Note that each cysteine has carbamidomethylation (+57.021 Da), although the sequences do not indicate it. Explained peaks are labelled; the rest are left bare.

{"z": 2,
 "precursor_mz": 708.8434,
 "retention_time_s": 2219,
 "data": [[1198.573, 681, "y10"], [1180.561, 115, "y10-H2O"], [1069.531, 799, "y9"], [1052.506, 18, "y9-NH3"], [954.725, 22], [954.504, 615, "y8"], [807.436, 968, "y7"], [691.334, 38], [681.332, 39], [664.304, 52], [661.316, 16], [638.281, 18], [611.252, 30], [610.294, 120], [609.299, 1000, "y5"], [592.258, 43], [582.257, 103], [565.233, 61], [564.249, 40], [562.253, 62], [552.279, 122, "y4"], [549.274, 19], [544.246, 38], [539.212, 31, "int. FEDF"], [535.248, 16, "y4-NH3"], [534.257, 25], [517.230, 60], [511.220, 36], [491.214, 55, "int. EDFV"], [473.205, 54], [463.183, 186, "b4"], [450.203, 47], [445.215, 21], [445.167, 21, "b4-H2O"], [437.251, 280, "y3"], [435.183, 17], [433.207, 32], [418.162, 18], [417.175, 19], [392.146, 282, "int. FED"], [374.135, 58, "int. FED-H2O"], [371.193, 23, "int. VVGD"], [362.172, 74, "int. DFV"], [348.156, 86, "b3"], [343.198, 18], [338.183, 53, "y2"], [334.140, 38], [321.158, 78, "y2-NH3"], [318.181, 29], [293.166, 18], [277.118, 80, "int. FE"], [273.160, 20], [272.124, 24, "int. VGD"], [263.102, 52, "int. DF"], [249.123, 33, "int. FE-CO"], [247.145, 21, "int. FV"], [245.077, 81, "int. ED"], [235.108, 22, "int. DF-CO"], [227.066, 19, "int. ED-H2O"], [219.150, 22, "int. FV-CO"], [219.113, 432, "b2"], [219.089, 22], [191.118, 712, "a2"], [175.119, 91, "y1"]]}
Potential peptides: {"AFEDFVVGDVYR": "99%"}
Modifications: none
Share of listed intensity explained: 86%
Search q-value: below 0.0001
Protein match: Bifunctional protein PaaZ (paaZ1, A0A0D8FY10)
Organism: Ferrimicrobium acidiphilum
Observed mass: 1415.672 Da

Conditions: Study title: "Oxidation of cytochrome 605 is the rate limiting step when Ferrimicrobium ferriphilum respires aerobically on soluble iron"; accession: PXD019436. Sample origin: Ferrimicrobium acidiphilum DSM 19497. Experimental condition: strain: DSM 19497; material: cells. Digested with trypsin. The measurements used Orbitrap Fusion as the mass spectrometer and HCD for fragmentation.